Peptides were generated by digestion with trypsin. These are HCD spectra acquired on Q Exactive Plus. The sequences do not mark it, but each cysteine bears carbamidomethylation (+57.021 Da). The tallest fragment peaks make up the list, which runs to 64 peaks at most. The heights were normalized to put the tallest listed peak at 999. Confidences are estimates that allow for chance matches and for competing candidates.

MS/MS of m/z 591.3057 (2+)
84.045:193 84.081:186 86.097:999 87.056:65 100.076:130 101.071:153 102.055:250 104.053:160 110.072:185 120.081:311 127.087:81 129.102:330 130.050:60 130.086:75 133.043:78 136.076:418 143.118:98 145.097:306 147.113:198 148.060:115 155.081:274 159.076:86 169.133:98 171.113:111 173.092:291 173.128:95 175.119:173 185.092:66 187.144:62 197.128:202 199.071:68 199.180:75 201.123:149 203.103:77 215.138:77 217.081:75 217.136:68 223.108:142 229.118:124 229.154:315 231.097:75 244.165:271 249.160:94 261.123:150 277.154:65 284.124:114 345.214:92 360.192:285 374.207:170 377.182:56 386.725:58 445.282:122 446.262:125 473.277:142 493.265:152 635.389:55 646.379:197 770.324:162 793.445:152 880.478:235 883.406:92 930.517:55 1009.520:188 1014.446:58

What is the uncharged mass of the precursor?
The expression (m/z − 1.00728) × 2 evaluates to 1180.597 Da.

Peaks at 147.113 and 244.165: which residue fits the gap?
Peak-to-peak difference 97.052; matches proline (P), residue mass 97.053.

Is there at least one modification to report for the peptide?
No, there is none to report.

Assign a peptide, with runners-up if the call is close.
1. ATESFSITTPK | 99%

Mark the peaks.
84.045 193 imm. E-H2O
84.081 186 imm. K-NH3
86.097 999 imm. L/I
87.056 65 unknown
100.076 130 unknown
101.071 153 unknown
102.055 250 imm. E
104.053 160 unknown
110.072 185 unknown
120.081 311 imm. F
127.087 81 unknown
129.102 330 y1-H2O
130.050 60 unknown
130.086 75 y1-NH3
133.043 78 unknown
136.076 418 unknown
143.118 98 unknown
145.097 306 a2
147.113 198 y1
148.060 115 unknown
155.081 274 b2-H2O
159.076 86 unknown
169.133 98 unknown
171.113 111 unknown
173.092 291 b2
173.128 95 unknown
175.119 173 unknown
185.092 66 unknown
187.144 62 unknown
197.128 202 unknown
199.071 68 unknown
199.180 75 unknown
201.123 149 unknown
203.103 77 unknown
215.138 77 unknown
217.081 75 unknown
217.136 68 unknown
223.108 142 unknown
229.118 124 unknown
229.154 315 unknown
231.097 75 unknown
244.165 271 y2
249.160 94 unknown
261.123 150 unknown
277.154 65 unknown
284.124 114 b3-H2O
345.214 92 y3
360.192 285 unknown
374.207 170 unknown
377.182 56 unknown
386.725 58 unknown
445.282 122 unknown
446.262 125 y4
473.277 142 unknown
493.265 152 unknown
635.389 55 unknown
646.379 197 y6
770.324 162 unknown
793.445 152 y7
880.478 235 y8
883.406 92 unknown
930.517 55 unknown
1009.520 188 y9
1014.446 58 unknown

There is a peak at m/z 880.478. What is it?
Assignment for m/z 880.478: y8, i.e. the last 8 residues (SFSITTPK), charge 1+.

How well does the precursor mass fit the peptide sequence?
m/z (calc) = 591.3061; error = -0.6 ppm.